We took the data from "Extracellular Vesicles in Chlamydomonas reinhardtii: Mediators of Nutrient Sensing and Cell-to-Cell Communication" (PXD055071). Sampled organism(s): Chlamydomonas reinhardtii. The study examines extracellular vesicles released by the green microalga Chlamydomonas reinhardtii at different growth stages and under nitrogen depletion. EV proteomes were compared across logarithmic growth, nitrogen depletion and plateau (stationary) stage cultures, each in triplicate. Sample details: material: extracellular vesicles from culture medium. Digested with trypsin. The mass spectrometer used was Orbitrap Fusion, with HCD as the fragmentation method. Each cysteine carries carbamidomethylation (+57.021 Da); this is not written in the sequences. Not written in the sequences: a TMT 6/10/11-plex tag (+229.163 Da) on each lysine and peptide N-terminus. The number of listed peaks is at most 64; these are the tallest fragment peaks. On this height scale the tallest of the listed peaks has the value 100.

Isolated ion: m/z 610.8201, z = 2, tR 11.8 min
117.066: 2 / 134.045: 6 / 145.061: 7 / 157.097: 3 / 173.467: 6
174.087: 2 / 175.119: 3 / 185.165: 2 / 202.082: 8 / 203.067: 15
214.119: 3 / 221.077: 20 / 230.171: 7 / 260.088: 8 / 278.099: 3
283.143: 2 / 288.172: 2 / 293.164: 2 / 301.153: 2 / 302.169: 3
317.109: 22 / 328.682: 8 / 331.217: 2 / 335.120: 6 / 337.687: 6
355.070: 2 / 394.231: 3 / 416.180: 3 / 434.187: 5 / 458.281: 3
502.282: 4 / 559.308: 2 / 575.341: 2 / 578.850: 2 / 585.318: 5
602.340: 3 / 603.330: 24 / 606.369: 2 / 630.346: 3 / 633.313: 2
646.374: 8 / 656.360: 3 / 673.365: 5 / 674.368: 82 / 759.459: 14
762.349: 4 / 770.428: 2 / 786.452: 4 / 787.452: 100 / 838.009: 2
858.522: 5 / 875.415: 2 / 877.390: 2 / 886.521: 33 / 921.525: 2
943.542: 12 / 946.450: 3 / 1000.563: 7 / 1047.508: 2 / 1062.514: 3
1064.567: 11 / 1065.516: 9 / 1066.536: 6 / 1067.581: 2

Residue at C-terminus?
That is aspartate (D).

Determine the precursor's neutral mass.
It is 1219.626 Da, since (m/z − 1.00728) × 2 gives that value.

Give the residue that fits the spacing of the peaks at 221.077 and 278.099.
Measured gap 57.022 versus residue mass 57.021: a match to glycine (G).

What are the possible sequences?
TGNTALVGGSD 99%

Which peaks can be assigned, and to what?
int. GS-CO at 117.066; y1 at 134.045; int. GS at 145.061; int. VG at 157.097; int. GGS at 202.082; y2-H2O at 203.067; int. VGG at 214.119; y2 at 221.077; whole tag at 230.171; y3-H2O at 260.088; y3 at 278.099; int. VGGS at 301.153; y4-H2O at 317.109; b1 at 331.217; y4 at 335.120; y5-H2O at 416.180; y5 at 434.187; b3 at 502.282; b4-H2O at 585.318; b4 at 603.330; a5 at 646.374; b5-H2O at 656.360; b5 at 674.368; a6 at 759.459; b6-NH3 at 770.428; b6 at 787.452; a7 at 858.522; b7 at 886.521; b8 at 943.542; b9 at 1000.563

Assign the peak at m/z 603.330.
Peak at m/z 603.330, assigned b4: the first 4 residues (TGNT), charge 1+.

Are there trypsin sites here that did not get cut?
None present.

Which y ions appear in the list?
y1, y2, y3, y4 and y5.